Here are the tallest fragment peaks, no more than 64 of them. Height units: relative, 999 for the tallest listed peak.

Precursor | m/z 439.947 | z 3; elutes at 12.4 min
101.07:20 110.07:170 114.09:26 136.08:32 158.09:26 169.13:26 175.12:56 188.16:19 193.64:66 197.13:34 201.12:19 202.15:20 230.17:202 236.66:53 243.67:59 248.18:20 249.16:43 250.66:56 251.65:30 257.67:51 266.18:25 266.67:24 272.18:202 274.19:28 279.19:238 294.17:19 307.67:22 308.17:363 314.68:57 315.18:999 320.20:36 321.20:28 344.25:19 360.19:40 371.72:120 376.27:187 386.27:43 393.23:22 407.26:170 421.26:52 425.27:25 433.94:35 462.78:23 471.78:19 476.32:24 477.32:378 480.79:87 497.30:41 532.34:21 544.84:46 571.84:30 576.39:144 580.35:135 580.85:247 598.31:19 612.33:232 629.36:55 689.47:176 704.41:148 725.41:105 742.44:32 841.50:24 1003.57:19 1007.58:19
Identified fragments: 101.07: immonium Q, 193.64: b1(2+), 201.12: int(VT), 230.17: tag ion, 249.16: b2-NH3(2+), 257.67: b2(2+), 315.18: b3(2+), 371.72: b4(2+), 376.27: y1, 386.27: b1, 421.26: b5(2+), 433.94: precursor-H2O(3+), 462.78: b6-H2O(2+), 471.78: b6(2+), 477.32: y2, 497.30: b2-NH3, 576.39: y3, 612.33: b3-NH3, 629.36: b3, 689.47: y4, 725.41: b4-NH3, 742.44: b4
Proposed peptide: [TMT6plex]-RQDLVTK[TMT6plex] (very strong)
Modified residues: a TMT 6/10/11-plex tag on the N-terminus and a TMT 6/10/11-plex tag on K7 | Explained intensity: 52% | Cleavages seen: 6 of 6 | Order not fixed by the main ion series: none

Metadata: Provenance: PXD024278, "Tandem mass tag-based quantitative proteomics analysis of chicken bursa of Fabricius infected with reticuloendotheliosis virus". The biological source of the sample is Gallus gallus. The sample: strain: specific-pathogen-free chicken; material: bursa of Fabricius; fraction: 8. Protein cleavage by trypsin. These are HCD spectra acquired on Q Exactive Plus.